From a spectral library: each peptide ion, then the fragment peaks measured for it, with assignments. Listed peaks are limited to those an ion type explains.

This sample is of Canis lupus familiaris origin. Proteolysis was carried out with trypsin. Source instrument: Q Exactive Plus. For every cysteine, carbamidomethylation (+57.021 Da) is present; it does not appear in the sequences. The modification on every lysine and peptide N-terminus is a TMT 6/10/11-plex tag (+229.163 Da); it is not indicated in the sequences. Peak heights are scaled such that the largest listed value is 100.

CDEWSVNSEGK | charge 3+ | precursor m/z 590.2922
  907.381[37] b5
  889.370[48] b5-H2O
  879.386[10] a5
  820.350[25] b4
  792.352[15] a4
  763.414[25] y5
  746.388[14] y5-NH3
  745.404[5] y5-H2O
  649.372[30] y4
  634.270[62] b3
  606.275[18] a3
  562.340[28] y3
  544.329[9] y3-H2O
  505.228[51] b2
  433.297[100] y2
  390.200[12] b1
  376.276[28] y1
  362.207[6] a1
  358.265[13] y1-H2O
  230.170[61] whole tag
  217.082[5] int(SE)
  214.119[6] int(VN)
  202.082[8] int(NS)
  199.071[6] int(SE-H2O)
  189.087[7] int(SE-CO)
  187.106[5] int(SV)
  174.087[7] int(NS-CO)
  159.112[16] int(SV-CO)
  159.092[38] immonium W
  133.043[61] immonium C(cam)
  102.055[28] immonium E
P(correct): 99%

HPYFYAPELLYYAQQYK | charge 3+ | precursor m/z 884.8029
  1460.772[6] b10
  1347.697[10] b9
  1234.617[14] b8
  1192.624[13] y7
  1029.559[24] y6
  1008.513[77] b6
  937.477[31] b5
  866.493[30] y5
  795.456[20] y4
  778.428[17] y4-NH3
  774.414[25] b4
  674.351[40] b9++
  667.398[32] y3
  650.376[10] y3-NH3
  627.346[17] b3
  617.809[57] b8++
  599.351[7] a3
  539.340[71] y2
  504.761[42] b6++
  469.243[28] b5++
  453.272[7] int(PELL)
  387.711[24] b4++
  376.275[77] y1
  367.229[59] b1
  340.187[52] int(PEL)
  339.236[10] a1
  327.133[7] int(YY)
  314.177[13] b3++
  299.140[14] int(YY-CO)
  298.139[9] int(APE)
  230.170[90] whole tag
  227.103[69] int(PE)
  200.103[7] int(AQ)
  199.108[19] int(PE-CO)
  169.097[8] int(AP)
  136.076[100] immonium Y
  120.081[41] immonium F
  110.072[15] immonium H
  101.071[10] immonium Q
P(correct): 99%